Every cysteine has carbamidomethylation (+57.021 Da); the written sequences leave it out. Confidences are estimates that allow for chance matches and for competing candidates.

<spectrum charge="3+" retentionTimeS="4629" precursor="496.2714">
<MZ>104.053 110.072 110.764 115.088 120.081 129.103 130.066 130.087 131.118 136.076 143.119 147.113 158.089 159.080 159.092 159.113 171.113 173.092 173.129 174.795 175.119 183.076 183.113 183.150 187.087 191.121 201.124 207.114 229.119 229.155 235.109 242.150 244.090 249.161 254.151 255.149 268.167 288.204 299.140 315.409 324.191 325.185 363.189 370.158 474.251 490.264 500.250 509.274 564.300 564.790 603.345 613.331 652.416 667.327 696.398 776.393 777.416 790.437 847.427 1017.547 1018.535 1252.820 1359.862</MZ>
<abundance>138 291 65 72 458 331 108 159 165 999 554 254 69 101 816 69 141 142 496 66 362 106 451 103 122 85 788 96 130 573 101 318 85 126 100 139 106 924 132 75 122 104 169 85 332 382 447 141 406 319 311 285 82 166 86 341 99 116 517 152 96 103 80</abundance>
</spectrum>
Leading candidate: EVLQGLAYLHSEK
Chance of being right: 99%
Modified residues: none
Calculated mass: 1485.7827 Da
Error: +6.5 ppm
Share of listed intensity explained: 50%
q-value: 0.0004
Source protein: Mitogen-activated protein kinase kinase kinase kinase 1 (Map4k1, P70218)
Residues: 120-132
Organism: Mus musculus
Neutral mass: 1485.792 Da
Peak labels: 136.08 imm(Y), 201.12 a2, 143.12 internal GL-CO, 847.43 y7, 500.25 y4, 564.30 y10-H2O++, 490.26 prec-H2O+++, 776.39 y6, 129.10 y1-H2O, 564.79 y10-NH3++, 242.15 internal LQ, 110.07 imm(H), 613.33 y5, 147.11 y1, 363.19 y3, 130.09 y1-NH3, 1017.55 y9, 173.09 y3-H2O++, 509.27 y9++, 171.11 internal GL, 229.12 b2, 324.19 b3-H2O, 130.07 y2-NH3++, 235.11 internal AY, 207.11 internal AY-CO

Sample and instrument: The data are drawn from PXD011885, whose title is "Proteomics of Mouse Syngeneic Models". Source species: Mus musculus. Conditions of this sample: strain: EL4; tumor type: T cell lymphoma; extract: membrane-enriched fraction. Cleavage enzyme: trypsin. The fragmentation method was HCD, and the measurements were made on Q Exactive.